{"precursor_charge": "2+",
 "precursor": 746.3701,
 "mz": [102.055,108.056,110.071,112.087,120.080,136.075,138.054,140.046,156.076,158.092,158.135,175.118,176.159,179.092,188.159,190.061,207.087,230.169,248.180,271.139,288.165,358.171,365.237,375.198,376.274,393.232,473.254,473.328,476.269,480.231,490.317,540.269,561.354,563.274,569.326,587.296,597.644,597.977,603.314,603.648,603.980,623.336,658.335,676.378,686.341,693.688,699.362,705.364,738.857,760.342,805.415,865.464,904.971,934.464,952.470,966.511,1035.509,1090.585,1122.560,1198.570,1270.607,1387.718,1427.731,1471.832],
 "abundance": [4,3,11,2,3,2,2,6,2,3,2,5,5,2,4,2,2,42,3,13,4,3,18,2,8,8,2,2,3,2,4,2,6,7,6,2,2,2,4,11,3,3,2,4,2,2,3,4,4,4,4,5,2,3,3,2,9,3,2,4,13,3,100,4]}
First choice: [TMT6plex]-YM[Oxidation]FIETSSP[Oxidation]R
How sure: 0.90
Lower-ranked matches: n/a
Modified residues: a TMT 6/10/11-plex tag on the N-terminus, oxidation on M2 and oxidation on P9
Chemical formula: C63[13C]4H103N14[15N]O21S
Error: -1.5 ppm
Cleavages seen: 6 of 9
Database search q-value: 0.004
Ion assignments:
175.118	y1
288.165	y2
375.198	y3
563.274	y5
952.470	y8
393.232	b1
540.269	b2
158.092	y1-17
271.139	y2-17
358.171	y3-17
934.464	y8-18
1035.509	y9-64
476.269	b2-64
623.336	b3-64
865.464	b5-64
966.511	b6-64
365.237	a1
102.055	immonium E
112.087	immonium R-17
120.080	immonium F
136.075	immonium Y
230.169	whole tag

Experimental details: Species sampled: Nematostella vectensis. Sample conditions: material: decellularized mesoglea (extracellular matrix). Protease: trypsin. Spectra were acquired on Q Exactive.